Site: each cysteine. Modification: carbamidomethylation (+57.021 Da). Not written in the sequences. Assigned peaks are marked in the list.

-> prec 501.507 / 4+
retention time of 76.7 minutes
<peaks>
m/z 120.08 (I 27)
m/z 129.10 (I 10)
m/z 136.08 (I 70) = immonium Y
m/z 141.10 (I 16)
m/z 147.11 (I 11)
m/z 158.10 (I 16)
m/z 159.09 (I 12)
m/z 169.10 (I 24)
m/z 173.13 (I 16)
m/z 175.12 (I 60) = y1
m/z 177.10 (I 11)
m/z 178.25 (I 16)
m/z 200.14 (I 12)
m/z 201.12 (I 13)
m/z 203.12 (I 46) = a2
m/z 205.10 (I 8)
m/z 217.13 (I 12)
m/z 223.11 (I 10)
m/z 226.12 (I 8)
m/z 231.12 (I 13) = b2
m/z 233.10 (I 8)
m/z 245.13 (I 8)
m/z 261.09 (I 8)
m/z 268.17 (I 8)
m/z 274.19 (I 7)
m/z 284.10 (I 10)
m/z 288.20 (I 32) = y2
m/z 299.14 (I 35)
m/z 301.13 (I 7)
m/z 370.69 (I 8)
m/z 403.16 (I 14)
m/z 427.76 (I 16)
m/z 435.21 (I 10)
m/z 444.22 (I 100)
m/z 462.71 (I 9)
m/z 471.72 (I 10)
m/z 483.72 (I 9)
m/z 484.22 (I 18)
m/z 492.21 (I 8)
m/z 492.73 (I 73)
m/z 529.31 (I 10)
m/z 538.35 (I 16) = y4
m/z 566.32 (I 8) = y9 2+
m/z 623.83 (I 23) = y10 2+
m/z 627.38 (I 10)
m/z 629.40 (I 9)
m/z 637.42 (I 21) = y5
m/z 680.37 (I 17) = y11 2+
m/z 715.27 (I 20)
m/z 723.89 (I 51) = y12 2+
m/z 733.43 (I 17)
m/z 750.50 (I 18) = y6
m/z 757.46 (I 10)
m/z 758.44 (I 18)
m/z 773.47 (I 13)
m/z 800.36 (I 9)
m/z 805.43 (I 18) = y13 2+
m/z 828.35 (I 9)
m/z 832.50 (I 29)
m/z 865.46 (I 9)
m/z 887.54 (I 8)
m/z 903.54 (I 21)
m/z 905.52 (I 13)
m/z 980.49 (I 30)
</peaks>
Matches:
- MVYYSLDDEHIVHLIR	0.99
Mods: none; Theoretical neutral mass: 2001.9982 Da; Explained intensity: 32%; Cleavages seen: 11 of 15; Observed mass: 2001.999 Da; Order not fixed by the main ion series: M1-V2, D8-H10, H13-L14

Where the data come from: This one is from Moorella thermoacetica ATCC 39073. Recorded for this sample: strain: ATCC 39073. Digestion was done with trypsin. These are HCD spectra acquired on Orbitrap Fusion Lumos.